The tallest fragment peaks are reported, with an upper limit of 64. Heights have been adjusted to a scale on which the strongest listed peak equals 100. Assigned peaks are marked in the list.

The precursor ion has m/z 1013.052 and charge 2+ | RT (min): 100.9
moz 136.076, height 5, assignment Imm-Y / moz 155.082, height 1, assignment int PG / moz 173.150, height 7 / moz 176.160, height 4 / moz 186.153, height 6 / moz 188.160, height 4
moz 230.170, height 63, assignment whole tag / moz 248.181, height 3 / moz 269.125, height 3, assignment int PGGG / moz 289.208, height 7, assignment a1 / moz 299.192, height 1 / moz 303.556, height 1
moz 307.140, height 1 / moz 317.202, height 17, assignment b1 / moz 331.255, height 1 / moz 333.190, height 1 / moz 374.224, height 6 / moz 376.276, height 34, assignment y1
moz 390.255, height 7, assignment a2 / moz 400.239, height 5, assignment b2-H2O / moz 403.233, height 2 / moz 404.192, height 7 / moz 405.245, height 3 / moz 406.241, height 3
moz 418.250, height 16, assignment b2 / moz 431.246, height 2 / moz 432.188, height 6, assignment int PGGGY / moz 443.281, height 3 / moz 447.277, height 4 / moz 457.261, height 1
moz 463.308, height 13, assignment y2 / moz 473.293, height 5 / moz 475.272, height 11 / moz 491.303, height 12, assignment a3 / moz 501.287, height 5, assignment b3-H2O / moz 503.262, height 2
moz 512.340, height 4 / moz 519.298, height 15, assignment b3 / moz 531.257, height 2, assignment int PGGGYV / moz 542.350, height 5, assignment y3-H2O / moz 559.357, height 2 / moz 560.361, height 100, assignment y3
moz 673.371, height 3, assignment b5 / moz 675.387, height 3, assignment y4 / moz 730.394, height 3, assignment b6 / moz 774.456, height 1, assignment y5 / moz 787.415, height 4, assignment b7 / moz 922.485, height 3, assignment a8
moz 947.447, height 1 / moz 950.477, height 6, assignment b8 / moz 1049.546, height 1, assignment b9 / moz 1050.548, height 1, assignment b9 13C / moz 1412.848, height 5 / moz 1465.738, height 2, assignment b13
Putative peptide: [+229.1629]-STTPGGGYVTTVDPSK[+229.1629] (confidence 0.99)
Mods: a TMT 6/10/11-plex tag on the N-terminus and a TMT 6/10/11-plex tag on K16 | Chemical formula: C83[13C]8H147N19[15N]2O30 | Calculated mass: 2024.0832 Da | Backbone bonds with an ion: 13 of 15

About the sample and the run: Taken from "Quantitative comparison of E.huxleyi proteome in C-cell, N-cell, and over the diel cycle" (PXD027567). Species of origin: Emiliania huxleyi. For digestion, trypsin was used. Run on Q Exactive HF, fragmented with HCD.